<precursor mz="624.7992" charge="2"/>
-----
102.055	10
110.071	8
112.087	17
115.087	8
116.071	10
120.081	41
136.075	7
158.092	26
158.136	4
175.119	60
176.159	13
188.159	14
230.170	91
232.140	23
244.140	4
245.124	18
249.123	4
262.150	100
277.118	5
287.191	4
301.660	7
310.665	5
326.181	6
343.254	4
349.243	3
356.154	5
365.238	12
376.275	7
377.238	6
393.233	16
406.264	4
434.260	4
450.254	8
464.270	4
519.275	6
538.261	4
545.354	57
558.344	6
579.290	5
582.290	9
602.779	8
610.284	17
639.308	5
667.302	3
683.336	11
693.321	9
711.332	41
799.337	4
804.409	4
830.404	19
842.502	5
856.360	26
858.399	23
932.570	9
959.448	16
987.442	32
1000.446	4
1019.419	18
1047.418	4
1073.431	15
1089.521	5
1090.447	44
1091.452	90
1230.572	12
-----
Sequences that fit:
1. (+229.16)-YGC(+57.02)TFESR, probability 0.99
Chemical formula: C51[13C]4H82N13[15N]O17S
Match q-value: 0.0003
From protein: TBC1 domain family member 15 (NEMVEDRAFT_v1g30840, A7RF48)
Protein's organism: Nematostella vectensis
Ions assigned: Imm-E at 102.055; Imm-R-NH3 at 112.087; Imm-F at 120.081; Imm-Y at 136.075; y(1)-NH3 at 158.092; y(1) at 175.119; intact tag at 230.170; y(2)-H2O at 244.140; y(2)-NH3 at 245.124; int(TF) at 249.123; y(2) at 262.150; int(FE) at 277.118; a(1) at 365.238; b(1) at 393.233; b(2) at 450.254; y(4) at 538.261; a(3) at 582.290; b(3) at 610.284; y(5) at 639.308; a(4) at 683.336; b(4)-H2O at 693.321; b(4) at 711.332; y(6) at 799.337; a(5) at 830.404; y(7) at 856.360; b(5) at 858.399; a(6) at 959.448; b(6) at 987.442

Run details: Sample species: Nematostella vectensis. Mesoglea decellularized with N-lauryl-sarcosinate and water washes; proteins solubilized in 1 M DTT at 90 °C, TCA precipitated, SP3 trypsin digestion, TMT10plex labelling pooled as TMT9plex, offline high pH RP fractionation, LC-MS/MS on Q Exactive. Recorded for this sample: material: decellularized mesoglea (extracellular matrix). Digestion was done with trypsin. Data were collected on Q Exactive.